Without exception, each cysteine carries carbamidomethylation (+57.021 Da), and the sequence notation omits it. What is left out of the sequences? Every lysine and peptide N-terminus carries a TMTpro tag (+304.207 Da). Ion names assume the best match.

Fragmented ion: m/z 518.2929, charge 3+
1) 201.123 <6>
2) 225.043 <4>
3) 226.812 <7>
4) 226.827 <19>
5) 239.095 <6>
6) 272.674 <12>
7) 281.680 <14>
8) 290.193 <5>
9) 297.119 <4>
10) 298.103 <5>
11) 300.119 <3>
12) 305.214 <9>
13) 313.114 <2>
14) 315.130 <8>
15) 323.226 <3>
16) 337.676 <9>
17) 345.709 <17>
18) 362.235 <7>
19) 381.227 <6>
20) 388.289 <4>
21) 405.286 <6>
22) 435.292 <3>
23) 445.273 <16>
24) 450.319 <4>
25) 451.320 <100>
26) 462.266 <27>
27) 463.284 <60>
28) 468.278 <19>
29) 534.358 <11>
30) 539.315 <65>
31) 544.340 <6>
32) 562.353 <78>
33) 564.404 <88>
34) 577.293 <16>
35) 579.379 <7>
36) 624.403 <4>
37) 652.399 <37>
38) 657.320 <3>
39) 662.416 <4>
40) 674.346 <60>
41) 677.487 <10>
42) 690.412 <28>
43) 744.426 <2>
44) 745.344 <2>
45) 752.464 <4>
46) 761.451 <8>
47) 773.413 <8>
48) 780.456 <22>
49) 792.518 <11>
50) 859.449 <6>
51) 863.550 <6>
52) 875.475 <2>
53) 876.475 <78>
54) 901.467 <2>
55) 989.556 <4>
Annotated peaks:
y4 462.27
y5 577.29
y6 674.35
y6++ 337.68
y7 773.41
y8 901.47
b1 468.28
b2 539.32
b3 652.40
b4 780.46
y6-NH3 657.32
a3 624.40
a4 752.46
internal PDS 300.12
tag ion 305.21
What it could be:
  YAIQVPDSVTR (prob. 99%)
Modified residues: only the fixed ones | Formula: C63[13C]7H114N16[15N]2O21 | Calculated mass: 1551.8581 Da | Precursor error: -0.8 ppm | Matched intensity: 30% | Bonds covered: 7 of 10 | Protein match: Putative peptidoglycan GlcNAc deacetylase (Bd0468, Q6MQJ8) | Protein positions: 72-82
Another precursor seems to contribute: GTVQADILK/3 at m/z 518.32, with y1 451.32, b2 463.28, b3 562.35, y2 564.40, y3 677.49, b4 690.41, b5 761.45, y4 792.52, y5 863.55, b6 876.48, b7 989.56

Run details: Derived from Bdellovibrio bacteriovorus HD100. The sample: strain: HD100 and K-12 MG1655; material: cell pellet; genotype: wild type; medium: Ca/HEPES buffer. Proteolysis: trypsin. The mass spectrometer used for acquisition was Orbitrap Fusion Lumos.